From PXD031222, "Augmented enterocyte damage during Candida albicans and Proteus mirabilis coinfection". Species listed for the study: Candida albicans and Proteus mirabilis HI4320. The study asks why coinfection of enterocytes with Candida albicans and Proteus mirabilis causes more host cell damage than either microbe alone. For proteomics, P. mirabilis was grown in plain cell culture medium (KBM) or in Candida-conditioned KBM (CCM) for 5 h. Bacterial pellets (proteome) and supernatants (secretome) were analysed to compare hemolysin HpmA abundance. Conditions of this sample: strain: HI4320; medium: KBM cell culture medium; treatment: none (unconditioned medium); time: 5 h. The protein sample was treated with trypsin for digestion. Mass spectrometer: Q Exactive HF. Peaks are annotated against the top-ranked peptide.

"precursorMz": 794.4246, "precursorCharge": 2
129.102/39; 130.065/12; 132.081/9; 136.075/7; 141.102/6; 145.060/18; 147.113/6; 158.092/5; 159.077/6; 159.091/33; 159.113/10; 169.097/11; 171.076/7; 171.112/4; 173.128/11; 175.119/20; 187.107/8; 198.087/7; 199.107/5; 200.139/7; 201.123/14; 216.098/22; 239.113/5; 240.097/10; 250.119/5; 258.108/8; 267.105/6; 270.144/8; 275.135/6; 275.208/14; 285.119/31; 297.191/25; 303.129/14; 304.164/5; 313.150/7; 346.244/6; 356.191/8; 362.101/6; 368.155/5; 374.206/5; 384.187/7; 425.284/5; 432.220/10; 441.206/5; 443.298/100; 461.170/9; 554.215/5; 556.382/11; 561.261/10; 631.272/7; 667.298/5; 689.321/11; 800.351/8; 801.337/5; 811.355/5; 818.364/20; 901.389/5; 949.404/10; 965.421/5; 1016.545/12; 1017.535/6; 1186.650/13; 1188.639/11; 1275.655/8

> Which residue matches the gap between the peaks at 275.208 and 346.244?
The gap amounts to 71.036; the matching residue is alanine (A) at residue mass 71.037.

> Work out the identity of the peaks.
147.113 → y(1) +K
275.208 → y(2) +K
346.244 → y(3) +A
443.298 → y(4) +P
556.382 → y(5) +I
1016.545 → y(9)
1186.650 → y(11) +GI
145.060 → b(2) +SG
216.098 → b(3) +A
303.129 → b(4) +S
129.102 → y(1)-H2O
425.284 → y(4)-H2O
198.087 → b(3)-H2O
285.119 → b(4)-H2O
384.187 → b(5)-H2O
441.206 → b(6)-H2O
275.135 → a(4)
297.191 → internal PAK
362.101 → internal DDM
461.170 → internal DDMV

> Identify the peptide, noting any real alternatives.
SGASVGIDDMVIPAKK
Reliability: 0.99

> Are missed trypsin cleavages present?
1 in total, after K15.

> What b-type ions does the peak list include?
b2, b3 and b4.

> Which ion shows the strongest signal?
The m/z 443.298 peak is y(4), meaning the last 4 residues (PAKK), charge 1+.